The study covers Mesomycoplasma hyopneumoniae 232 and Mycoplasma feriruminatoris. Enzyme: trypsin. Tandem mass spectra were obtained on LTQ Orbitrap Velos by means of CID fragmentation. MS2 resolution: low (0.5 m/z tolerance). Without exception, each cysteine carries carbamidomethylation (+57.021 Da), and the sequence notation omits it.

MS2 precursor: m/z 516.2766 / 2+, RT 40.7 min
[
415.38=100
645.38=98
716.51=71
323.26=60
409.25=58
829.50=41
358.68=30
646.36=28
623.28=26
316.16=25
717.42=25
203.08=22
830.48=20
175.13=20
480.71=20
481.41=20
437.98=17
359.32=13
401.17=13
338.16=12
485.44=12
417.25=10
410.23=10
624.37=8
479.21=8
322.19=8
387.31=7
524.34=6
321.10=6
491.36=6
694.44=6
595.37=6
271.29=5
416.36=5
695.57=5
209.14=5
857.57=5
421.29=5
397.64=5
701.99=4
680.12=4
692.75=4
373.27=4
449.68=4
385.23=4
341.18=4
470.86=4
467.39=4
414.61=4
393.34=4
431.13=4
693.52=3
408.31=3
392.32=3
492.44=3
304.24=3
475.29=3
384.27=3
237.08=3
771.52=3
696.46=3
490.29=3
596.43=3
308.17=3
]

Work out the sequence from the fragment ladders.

The 2+ precursor ion, m/z 516.2766, has neutral mass 1030.539 Da.

With water plus a proton (19.018) as the starting point, the y ladder from the C-terminus reads:
y2 338.16: +319.14 = a gap consistent with R + Y
y3 409.25: +71.09 = A
y5 645.38: +236.13 = a gap consistent with H + V
y6 716.51: +71.13 = A
y7 829.50: +112.99 = L/I
Last y -> MH+ (whole peptide): 202.05 = a gap consistent with A + M, or D + S, or T + T

b series (read from the N-terminus; start 1.007, a proton):
b2 203.08: +202.07 = a gap consistent with A + M, or D + S, or T + T
b3 316.16: +113.08 = L/I
b4 387.31: +71.15 = A
b5 524.34: +137.03 = H
b6 623.28: +98.94 = V
b7 694.44: +71.16 = A
b8 857.57: +163.13 = Y
Gap from the last b ion to MH+ - H2O: 155.97 = R

Sequence with mass gaps: [202.07 Da]LAHVAYR. Any L could be I.

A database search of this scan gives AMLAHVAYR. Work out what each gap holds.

202.07 = AM (calculated 202.078)
The whole peptide comes to 1030.538 Da, against 1030.539 measured.

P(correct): 99%
Labelled peaks:
338.16	y2
409.25	y3
645.38	y5
323.26	y5 2+
716.51	y6
358.68	y6 2+
829.50	y7
415.38	y7 2+
480.71	y8 2+
203.08	b2
316.16	b3
387.31	b4
524.34	b5
623.28	b6
694.44	b7
857.57	b8
490.29	y4-H2O
491.36	y4-NH3
595.37	a6
175.13	y1 or a2
410.23	y3 13C
624.37	b6 13C
646.36	y5 13C
717.42	y6 13C
830.48	y7 13C